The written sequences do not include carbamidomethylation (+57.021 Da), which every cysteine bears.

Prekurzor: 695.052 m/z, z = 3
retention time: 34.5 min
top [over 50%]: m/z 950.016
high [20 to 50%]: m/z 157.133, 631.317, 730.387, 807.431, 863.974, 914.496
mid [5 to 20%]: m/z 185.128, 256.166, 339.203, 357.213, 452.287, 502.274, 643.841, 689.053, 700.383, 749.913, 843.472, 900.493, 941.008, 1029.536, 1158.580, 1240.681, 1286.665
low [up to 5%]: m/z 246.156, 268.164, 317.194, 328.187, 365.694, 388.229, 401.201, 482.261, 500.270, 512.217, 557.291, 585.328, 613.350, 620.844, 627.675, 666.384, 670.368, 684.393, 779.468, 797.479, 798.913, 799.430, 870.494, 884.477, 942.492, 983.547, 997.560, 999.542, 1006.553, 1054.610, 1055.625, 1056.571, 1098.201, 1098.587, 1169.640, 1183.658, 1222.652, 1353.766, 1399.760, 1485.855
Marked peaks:
y2 246.156
y3 317.194
y4 388.229
y5 502.274
y6 631.317
y7 730.387
y7++ 365.694
y8 843.472
y9 900.493
y10 1029.536
y11 1158.580
y12 1286.665
y12++ 643.841
y13 1399.760
y13++ 700.383
y14++ 749.913
y15++ 807.431
y16++ 863.974
y17++ 914.496
y18++ 950.016
y19++ 1006.553
b2 185.128
b3 256.166
b4 357.213
b6 585.328
b7 684.393
b8 797.479
b10 1054.610
b11 1183.658
b12 1240.681
b12++ 620.844
b13 1353.766
y15-NH3++ 798.913
y18-H2O++ 941.008
y19-H2O++ 997.560
b4-H2O 339.203
b5-H2O 452.287
b7-H2O 666.384
b8-H2O 779.468
a2 157.133
precursor-H2O+++ 689.053
int. IDV 328.187
int. ATID 401.201
int. IKEE 500.270
Call: AIATIDVIKEEGLVENAAAR
Assignment confidence: 0.99
Modified residues: none
Elemental formula: C90H155N25O31
Theoretical neutral mass: 2082.1321 Da
Backbone bonds with an ion: 18 of 19
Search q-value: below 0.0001
Source protein: (S)-3-amino-2-methylpropionate transaminase (davT1, A0A0D8FYL7)

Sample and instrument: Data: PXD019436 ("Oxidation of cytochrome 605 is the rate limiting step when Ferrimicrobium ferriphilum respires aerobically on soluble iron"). The biological source of the sample is Ferrimicrobium acidiphilum DSM 19497. Conditions of this sample: strain: DSM 19497; material: cells. Protease: trypsin. Instrument used: Orbitrap Fusion. Fragmentation used: HCD.